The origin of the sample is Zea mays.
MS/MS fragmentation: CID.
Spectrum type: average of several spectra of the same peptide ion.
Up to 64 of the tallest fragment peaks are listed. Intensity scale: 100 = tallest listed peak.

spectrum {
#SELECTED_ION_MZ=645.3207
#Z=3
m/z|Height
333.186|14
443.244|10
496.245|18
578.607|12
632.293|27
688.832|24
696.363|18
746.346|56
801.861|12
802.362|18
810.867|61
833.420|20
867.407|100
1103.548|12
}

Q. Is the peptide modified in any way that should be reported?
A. Yes. To be listed: carbamidomethylation on C7.

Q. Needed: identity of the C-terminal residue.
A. K (lysine).

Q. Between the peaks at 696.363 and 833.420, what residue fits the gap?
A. It works out to 137.057, which fits histidine (H) (residue mass 137.059).

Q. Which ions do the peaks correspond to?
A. {"333.186": "y2 +WK", "496.245": "y3 +Y", "696.363": "y5 +SI", "833.420": "y6 +H", "1103.548": "y9 +GNV", "632.293": "y10++ +C(cam)", "688.832": "y11++ +L", "746.346": "y12++ +D", "810.867": "y13++ +E", "867.407": "y14++ +L", "578.607": "y14+++", "443.244": "b4", "801.861": "y13-H2O++", "802.362": "y13-H2O++ 13C"}

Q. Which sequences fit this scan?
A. SILEDLC(cam)GNVHSIYWK (secure)